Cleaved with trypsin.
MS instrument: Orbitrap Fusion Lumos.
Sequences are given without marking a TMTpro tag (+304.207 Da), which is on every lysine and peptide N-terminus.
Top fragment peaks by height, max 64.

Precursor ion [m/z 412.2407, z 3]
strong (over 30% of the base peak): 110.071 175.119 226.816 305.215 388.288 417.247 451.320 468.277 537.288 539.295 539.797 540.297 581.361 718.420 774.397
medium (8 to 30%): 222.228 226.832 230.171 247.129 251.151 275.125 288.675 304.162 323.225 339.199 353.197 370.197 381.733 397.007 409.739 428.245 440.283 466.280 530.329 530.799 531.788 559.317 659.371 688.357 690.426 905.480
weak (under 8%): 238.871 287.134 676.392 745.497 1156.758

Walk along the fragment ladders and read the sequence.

The precursor is at m/z 412.2407, its charge is 3+, and its neutral mass is 1233.700 Da.

Starting from water plus a proton (19.018), the y series reads from the C-terminus:
y1 175.119: +156.101 = R
y2 304.162: +129.043 = E
y3 417.247: +113.085 = L/I
y4 530.329: +113.082 = L/I
y5 659.371: +129.042 = E
y6 774.397: +115.026 = D
Subtracting the last y ion from MH+: 460.31 = R with the terminal +304.21

The peptide comes out as RDELLER, calculated mass 1233.700 Da. Note that the steps do not separate L from I.

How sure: 99%
What each peak is: {"y1": 175.119, "y2-NH3": 287.134, "b2++": 288.675, "y2": 304.162, "tag ion": 305.215, "b3++": 353.197, "b4++": 409.739, "y3": 417.247, "b5++": 466.280, "y4": 530.329, "b6++": 530.799, "b2-NH3": 559.317, "y5": 659.371, "b3-NH3": 688.357, "y6": 774.397}